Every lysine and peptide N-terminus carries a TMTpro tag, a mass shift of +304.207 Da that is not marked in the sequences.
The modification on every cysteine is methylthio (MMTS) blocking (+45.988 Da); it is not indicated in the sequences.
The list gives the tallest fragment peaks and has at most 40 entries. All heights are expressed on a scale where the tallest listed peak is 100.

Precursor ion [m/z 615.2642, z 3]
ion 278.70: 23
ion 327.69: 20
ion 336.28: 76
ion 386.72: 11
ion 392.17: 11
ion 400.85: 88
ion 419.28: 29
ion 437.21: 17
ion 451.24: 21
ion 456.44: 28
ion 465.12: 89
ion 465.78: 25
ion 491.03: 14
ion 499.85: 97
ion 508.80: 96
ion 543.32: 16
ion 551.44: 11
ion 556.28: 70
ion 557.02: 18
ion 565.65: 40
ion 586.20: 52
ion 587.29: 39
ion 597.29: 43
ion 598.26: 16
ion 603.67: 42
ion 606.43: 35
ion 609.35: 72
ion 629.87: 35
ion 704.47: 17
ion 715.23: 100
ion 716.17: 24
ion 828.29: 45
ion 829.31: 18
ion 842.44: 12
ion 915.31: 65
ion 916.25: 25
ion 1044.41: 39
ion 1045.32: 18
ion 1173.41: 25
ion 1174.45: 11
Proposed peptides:
1. NHDEESLECLCR (99%)
Elemental formula: C66[13C]7H119N19[15N]2O26S4
Theoretical neutral mass: 1842.7694 Da
Cleavages seen: 9 of 11
Order not shown by the fragments: L10-R12
Assignments: 437.21 y3, 586.20 y4, 715.23 y5, 828.29 y6, 915.31 y7, 1044.41 y8, 1173.41 y9, 419.28 b1, 556.28 b2, 278.70 b2²⁺, 336.28 b3²⁺, 400.85 b4²⁺, 465.12 b5²⁺, 508.80 b6²⁺, 565.65 b7²⁺, 629.87 b8²⁺, 704.47 b9²⁺, 499.85 b6-H2O²⁺, 609.35 precursor-H2O³⁺, 716.17 y5 isotope, 829.31 y6 isotope, 916.25 y7 isotope, 1045.32 y8 isotope, 1174.45 y9 isotope

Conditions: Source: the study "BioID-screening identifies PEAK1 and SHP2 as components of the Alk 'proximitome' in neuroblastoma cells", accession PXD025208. Source organism: Homo sapiens. The sample: strain: neuroblastoma cell line expressing inducible ALK-BirA*; material: cells; extract: streptavidin pull-down of biotinylated proteins. Cleaved with trypsin. The instrument in this experiment was Orbitrap Fusion Lumos; ions were fragmented by CID. MS2 resolution: low (0.5 m/z tolerance).